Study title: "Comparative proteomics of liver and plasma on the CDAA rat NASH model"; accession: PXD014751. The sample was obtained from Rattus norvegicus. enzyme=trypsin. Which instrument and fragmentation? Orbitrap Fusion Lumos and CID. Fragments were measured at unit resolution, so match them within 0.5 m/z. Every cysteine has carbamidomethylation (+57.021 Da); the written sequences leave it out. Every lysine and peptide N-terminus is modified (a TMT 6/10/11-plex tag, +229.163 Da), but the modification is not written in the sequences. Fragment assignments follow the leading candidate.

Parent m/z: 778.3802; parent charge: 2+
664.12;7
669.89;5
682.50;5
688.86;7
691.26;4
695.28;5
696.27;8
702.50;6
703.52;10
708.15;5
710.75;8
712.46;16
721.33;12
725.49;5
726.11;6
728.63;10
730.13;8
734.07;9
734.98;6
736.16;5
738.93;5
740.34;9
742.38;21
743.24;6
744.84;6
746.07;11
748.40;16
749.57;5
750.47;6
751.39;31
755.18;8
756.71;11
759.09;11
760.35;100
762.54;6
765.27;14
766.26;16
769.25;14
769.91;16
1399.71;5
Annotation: 696.27 is b4, 765.27 is b5-H2O, 766.26 is b5-NH3, 769.25 is p-H2O^2+
Candidates:
1. NQHSSSTSHWR (60%)
Precursor neutral mass: 1554.746 Da